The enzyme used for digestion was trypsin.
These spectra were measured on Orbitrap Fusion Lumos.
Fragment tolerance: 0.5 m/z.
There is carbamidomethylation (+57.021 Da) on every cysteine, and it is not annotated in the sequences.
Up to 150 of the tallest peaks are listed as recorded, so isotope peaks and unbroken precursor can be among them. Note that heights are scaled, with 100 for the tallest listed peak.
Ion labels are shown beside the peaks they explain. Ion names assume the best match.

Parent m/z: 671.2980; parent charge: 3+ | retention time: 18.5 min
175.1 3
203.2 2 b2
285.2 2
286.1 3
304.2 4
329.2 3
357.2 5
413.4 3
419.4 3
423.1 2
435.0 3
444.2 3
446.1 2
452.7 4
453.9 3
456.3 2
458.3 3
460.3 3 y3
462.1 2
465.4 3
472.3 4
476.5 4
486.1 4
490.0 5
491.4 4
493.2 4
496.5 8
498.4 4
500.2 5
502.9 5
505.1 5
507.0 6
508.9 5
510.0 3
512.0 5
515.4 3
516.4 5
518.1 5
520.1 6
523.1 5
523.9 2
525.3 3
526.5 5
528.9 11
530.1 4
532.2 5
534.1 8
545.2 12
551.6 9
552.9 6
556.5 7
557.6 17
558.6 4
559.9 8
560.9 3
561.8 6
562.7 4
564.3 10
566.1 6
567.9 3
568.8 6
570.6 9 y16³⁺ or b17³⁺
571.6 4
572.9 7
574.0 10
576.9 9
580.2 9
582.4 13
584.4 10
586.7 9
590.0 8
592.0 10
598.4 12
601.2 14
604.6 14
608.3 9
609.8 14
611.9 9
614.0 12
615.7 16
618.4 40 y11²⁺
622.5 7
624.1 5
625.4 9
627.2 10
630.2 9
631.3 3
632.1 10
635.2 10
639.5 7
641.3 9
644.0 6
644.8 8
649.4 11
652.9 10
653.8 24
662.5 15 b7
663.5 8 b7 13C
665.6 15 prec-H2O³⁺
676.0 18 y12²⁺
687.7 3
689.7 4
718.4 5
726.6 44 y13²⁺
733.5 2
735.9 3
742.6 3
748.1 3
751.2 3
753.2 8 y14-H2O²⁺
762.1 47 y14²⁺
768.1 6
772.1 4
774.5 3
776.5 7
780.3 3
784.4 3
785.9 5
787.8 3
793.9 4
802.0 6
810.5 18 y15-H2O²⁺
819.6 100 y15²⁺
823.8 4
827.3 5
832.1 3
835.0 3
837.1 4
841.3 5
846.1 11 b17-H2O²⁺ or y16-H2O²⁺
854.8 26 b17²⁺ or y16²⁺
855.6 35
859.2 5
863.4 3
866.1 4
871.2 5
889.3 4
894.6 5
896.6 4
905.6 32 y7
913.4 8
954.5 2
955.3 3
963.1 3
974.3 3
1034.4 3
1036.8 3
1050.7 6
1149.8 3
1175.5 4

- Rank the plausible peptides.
  - SDTADATDGGESTKSERER: confident, 99%

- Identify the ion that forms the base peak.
  You are looking at y15²⁺ at m/z 819.6, which corresponds to the last 15 residues (DATDGGESTKSERER), charge 2+.